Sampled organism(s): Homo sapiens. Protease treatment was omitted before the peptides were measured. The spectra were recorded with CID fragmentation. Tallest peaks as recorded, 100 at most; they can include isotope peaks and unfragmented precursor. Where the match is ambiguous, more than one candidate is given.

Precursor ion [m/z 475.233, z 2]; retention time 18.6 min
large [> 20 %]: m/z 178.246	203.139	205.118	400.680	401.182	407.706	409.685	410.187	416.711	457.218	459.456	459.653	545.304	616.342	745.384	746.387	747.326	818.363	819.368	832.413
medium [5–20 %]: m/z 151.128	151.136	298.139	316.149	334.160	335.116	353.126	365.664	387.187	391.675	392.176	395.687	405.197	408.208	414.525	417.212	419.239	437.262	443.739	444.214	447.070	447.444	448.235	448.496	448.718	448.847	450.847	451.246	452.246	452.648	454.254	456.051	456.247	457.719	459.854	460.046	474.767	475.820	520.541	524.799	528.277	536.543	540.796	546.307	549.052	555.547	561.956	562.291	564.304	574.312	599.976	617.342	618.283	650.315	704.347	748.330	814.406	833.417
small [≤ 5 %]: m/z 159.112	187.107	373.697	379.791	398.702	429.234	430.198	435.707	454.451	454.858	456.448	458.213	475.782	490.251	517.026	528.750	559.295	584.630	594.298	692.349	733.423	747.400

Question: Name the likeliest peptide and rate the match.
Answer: SRDTGTEAL (prob. 90%)

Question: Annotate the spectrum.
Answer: 203.14 (y2); 490.25 (y5); 618.28 (b6); 747.33 (b7); 818.36 (b8); 409.69 (b8 2+); 400.68 (b8-H2O 2+); 401.18 (b8-H2O 2+ M+1); 410.19 (b8 2+ M+1); 748.33 (b7 M+1); 819.37 (b8 M+1)

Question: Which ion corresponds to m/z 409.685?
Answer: The signal at m/z 409.685 corresponds to b8 2+, namely the first 8 residues (SRDTGTEA), charge 2+.

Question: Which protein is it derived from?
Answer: Protein PRRC2A (PRRC2A, P48634), residues 1598 to 1606.